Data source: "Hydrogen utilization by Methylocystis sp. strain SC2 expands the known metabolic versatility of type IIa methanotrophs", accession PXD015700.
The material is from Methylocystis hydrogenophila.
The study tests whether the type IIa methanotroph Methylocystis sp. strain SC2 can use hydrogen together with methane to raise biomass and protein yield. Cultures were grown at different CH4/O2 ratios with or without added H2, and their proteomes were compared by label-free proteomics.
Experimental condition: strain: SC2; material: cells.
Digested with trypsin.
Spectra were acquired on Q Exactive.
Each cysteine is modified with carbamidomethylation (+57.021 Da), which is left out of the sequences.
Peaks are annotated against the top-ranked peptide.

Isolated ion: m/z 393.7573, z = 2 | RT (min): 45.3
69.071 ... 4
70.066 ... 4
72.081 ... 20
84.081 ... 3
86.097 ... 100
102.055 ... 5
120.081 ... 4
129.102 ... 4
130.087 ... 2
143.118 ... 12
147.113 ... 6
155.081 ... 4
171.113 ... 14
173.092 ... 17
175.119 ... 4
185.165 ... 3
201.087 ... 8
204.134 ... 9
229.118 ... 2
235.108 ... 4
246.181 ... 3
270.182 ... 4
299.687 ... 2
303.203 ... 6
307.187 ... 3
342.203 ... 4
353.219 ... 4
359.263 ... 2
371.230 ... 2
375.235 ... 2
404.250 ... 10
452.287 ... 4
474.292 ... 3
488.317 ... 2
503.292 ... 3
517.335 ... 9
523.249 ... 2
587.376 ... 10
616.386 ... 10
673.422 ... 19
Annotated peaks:
147.113: y1
204.134: y2
303.203: y3
404.250: y4
517.335: y5
673.422: y7
171.113: b2
270.182: b3
129.102: y1-H2O
130.087: y1-NH3
143.118: a2
371.230: int GVIT
72.081: immonium V
84.081: immonium K-NH3
86.097: immonium L/I
Likeliest peptide: IGVITVGK [99%]
Mods: none
Calculated mass: 785.5011 Da
Mass error: -1.3 ppm
Share of listed intensity explained: 66%
Backbone bonds with an ion: 7 of 7
Measured neutral mass: 785.500 Da
Residues whose order the peaks leave open: none